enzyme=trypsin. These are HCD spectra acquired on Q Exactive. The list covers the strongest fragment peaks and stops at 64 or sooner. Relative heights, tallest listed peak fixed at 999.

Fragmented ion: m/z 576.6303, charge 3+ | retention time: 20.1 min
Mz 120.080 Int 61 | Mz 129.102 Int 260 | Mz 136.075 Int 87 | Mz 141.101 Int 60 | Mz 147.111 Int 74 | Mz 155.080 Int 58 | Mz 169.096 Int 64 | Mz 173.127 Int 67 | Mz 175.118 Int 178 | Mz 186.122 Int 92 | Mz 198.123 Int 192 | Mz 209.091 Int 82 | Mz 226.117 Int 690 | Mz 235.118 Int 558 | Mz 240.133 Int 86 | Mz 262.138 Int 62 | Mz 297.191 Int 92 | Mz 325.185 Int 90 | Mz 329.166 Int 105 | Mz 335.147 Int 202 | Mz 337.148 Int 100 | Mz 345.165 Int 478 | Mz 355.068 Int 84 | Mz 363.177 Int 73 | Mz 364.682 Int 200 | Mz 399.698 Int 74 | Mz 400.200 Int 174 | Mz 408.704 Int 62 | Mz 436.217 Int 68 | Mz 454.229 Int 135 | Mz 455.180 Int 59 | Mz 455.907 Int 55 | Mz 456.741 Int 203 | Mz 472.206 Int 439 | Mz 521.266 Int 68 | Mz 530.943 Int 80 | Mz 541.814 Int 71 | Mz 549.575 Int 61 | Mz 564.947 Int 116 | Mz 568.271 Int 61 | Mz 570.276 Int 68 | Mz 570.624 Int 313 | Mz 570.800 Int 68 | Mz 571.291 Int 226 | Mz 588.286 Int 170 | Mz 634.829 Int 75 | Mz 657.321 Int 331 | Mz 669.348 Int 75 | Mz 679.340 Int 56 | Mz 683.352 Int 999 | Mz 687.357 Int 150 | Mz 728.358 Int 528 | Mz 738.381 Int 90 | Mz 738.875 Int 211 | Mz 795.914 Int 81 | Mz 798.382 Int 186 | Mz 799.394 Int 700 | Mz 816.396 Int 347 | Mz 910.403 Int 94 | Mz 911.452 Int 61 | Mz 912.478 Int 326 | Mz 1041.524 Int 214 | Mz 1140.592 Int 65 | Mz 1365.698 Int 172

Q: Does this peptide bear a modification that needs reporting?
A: The answer is yes: carbamidomethylation on K12 and carbamidomethylation on C14.

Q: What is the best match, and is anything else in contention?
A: HPQPGAVELAAK[Carbamidomethyl]HC[Carbamidomethyl]R
Confidence: very likely

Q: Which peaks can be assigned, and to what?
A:
- int(PG), 155.080
- y1, 175.118
- int(PQ-CO), 198.123
- int(PQ), 226.117
- b2, 235.118
- int(PGAV), 325.185
- y4²⁺, 329.166
- y2, 335.147
- b3-H2O, 345.165
- b3, 363.177
- y5²⁺, 364.682
- b8-H2O²⁺, 399.698
- y6²⁺, 400.200
- b8²⁺, 408.704
- int(PGAVE), 454.229
- y3-NH3, 455.180
- y12³⁺, 455.907
- y7²⁺, 456.741
- y3, 472.206
- y8²⁺, 521.266
- y14³⁺, 530.943
- b6-H2O, 570.276
- parent-H2O³⁺, 570.624
- y9²⁺, 570.800
- b6, 588.286
- y11²⁺, 634.829
- y4, 657.321
- b7-H2O, 669.348
- y12²⁺, 683.352
- b7, 687.357
- y5, 728.358
- y13-H2O²⁺, 738.381
- y13-NH3²⁺, 738.875
- y14²⁺, 795.914
- b8-H2O, 798.382
- y6, 799.394
- b8, 816.396
- y7, 912.478
- y8, 1041.524
- y9, 1140.592
- y12, 1365.698